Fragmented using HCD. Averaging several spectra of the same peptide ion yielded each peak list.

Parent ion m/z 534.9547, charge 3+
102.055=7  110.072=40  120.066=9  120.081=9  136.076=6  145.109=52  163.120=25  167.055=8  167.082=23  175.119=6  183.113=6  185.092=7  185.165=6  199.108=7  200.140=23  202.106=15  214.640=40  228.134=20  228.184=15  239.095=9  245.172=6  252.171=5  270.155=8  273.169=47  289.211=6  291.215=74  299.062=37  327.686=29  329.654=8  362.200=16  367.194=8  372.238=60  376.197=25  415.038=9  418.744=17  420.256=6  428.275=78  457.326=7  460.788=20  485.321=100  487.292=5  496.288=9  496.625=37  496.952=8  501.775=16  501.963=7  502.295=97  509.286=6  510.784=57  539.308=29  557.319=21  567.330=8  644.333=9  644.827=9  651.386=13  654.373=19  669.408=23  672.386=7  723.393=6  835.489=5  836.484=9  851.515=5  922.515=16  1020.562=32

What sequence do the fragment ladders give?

With a charge of 3+, the precursor at m/z 534.9547 amounts to 1601.842 Da as a neutral molecule.

Reading from the C-terminal end, the y series starts at water plus a proton (19.018):
y1 291.215: +272.197 = K(+144.10)
y2 428.275: +137.060 = H
y3 557.319: +129.044 = E
y4 654.373: +97.054 = P
Going from the last y ion to the whole peptide (MH+): 948.48 = a stretch that the mass alone does not identify

b ions in order from the N-terminus, measured from a proton (1.007):
b1 273.169: +272.162 = Q with the terminal +144.10
b2 372.238: +99.069 = V
b3 485.321: +113.083 = L/I
b5 669.408: +184.087 = a gap that could be P + S

Joining the ladders at b 669.408 and y 654.373: 280.08 = a stretch that the mass alone does not identify

From these steps alone: [iTRAQ4plex]-QVL[184.087 Da][280.08 Da]PEHK[iTRAQ4plex]. Mass does not tell L from I, so L stands for either.

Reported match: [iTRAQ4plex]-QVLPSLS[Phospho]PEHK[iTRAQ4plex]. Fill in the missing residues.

184.087 Da is PS, whose residues add up to 184.085.
280.08 Da is LS[Phospho], whose residues add up to 280.082.
Whole peptide: calculated 1601.842 Da, measured 1601.842.

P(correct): 99%
Peaks accounted for: 102.055: E immonium, 110.072: H immonium, 145.109: whole tag, 167.082: internal PS-H2O, 185.092: internal PS, 214.640: y2++, 245.172: a1, 270.155: y3-H2O++, 273.169: b1, 291.215: y1, 327.686: y4++, 362.200: y5-H3PO4++, 372.238: b2, 418.744: y6-H3PO4++, 428.275: y2, 457.326: a3, 485.321: b3, 502.295: precursor-H3PO4+++, 510.784: y8-H3PO4++, 539.308: y3-H2O, 557.319: y3, 567.330: y9-H3PO4++, 654.373: y4, 669.408: b5, 723.393: y5-H3PO4, 836.484: y6-H3PO4, 851.515: b7-H3PO4, 1020.562: y8-H3PO4